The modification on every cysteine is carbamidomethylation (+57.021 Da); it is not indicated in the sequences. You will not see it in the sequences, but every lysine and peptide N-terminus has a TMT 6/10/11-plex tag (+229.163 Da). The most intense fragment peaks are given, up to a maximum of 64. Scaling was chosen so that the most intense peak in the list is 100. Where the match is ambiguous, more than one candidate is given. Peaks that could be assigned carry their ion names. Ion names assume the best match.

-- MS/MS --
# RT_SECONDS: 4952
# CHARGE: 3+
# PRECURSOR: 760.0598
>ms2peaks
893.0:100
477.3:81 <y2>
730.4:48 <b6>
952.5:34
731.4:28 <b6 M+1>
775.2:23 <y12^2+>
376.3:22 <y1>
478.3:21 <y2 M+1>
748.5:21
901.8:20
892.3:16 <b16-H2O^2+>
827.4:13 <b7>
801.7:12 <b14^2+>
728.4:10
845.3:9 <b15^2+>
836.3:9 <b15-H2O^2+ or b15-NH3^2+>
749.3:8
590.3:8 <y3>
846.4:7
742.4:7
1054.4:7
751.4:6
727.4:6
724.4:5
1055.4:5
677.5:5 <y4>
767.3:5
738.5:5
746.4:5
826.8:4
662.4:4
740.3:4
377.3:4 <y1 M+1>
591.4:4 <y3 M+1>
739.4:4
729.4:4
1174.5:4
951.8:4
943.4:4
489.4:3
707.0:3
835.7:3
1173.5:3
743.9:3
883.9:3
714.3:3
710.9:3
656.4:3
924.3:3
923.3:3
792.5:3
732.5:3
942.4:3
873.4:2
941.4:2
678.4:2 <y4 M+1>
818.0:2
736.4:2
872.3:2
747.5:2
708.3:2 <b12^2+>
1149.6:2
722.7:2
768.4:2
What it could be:
1. DGGTGLPPEDCSVSSITK, 90%
Calculated mass: 2277.1564 Da
Precursor error: +0.5 ppm
Matched intensity: 47%
Bond coverage: 7 of 17
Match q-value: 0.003
Neutral mass: 2277.158 Da
Residues the ladder does not order: D1-L6, P8-S12, V13-S14

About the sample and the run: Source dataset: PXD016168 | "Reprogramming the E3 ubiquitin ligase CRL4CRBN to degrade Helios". Source organism: Homo sapiens. Recorded for this sample: run type: fraction series; strain: Jurkat; material: cells; health: T-cell acute lymphoblastic leukemia cell line; time: 4 hours; tmt channels: vehicle (DMSO) x3, ALV1 1 µM, ALV2 1 µM; fraction: 1. Enzyme: trypsin. MS2 spectra: CID, acquired on Orbitrap Fusion Lumos. Fragment masses are of low resolution, good to about 0.5 m/z.